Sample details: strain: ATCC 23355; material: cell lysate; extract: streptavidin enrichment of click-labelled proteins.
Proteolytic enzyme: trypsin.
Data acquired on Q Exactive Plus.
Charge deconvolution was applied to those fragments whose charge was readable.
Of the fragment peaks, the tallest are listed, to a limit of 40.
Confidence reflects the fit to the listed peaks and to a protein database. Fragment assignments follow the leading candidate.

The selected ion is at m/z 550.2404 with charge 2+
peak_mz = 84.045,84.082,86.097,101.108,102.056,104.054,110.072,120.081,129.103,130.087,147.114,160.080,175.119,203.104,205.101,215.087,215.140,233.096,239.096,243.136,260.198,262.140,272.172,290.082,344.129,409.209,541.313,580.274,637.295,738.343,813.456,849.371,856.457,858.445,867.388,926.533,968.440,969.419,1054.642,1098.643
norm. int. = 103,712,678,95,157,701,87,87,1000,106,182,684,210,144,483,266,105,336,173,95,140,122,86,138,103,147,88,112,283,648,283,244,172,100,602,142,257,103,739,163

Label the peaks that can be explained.
y1 +K 147.114, y2 +D 262.140, y3 +F 409.209, y5 +GN 580.274, y6 +G 637.295, y7 +T 738.343, y8 +E 867.388, y9 +T 968.440, b2 +MT 233.096, y1-H2O 129.103, y1-NH3 130.087, y8-H2O 849.371, b2-H2O 215.087, b3-H2O 344.129, a2 205.101, imm E-H2O 84.045, imm K-NH3 84.082, imm K 101.108, imm E 102.056, imm M 104.054, imm F 120.081

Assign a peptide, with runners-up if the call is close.
MTETGGNFDK (very strong)

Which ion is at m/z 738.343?
What appears at m/z 738.343 is y7, namely the last 7 residues (TGGNFDK), charge 1+.

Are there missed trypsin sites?
Zero missed sites.